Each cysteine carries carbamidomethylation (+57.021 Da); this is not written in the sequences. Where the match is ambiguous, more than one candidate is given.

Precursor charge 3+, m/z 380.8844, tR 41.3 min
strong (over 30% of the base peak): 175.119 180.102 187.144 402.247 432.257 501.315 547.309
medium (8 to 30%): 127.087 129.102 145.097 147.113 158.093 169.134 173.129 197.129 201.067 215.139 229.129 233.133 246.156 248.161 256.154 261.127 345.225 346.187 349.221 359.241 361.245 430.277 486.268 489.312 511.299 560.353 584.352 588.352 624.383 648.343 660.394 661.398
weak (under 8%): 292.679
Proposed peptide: GPIDPTASVKR 90%
Elemental formula: C49H85N15O16
Monoisotopic mass: 1139.6299 Da
Precursor mass error: +1.3 ppm
Intensity explained: 15%
Backbone bonds with an ion: 4 of 10
Protein: Possible bifunctional enzyme long-chain acyl-CoA synthase and lipase (Rv1683, O33185)
Protein positions: 823-833
Organism: Mycobacterium tuberculosis
Observed mass: 1139.631 Da
Interpreted peaks:
y1: 175.12
y5: 560.35
a2: 127.09
y1-NH3: 158.09
y6: 661.40
y4: 489.31

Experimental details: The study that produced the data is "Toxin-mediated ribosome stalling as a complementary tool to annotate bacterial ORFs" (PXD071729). The sample under study is from Mycobacterium tuberculosis H37Rv. Digestion of the proteins employed trypsin. The instrument in this experiment was Orbitrap Eclipse.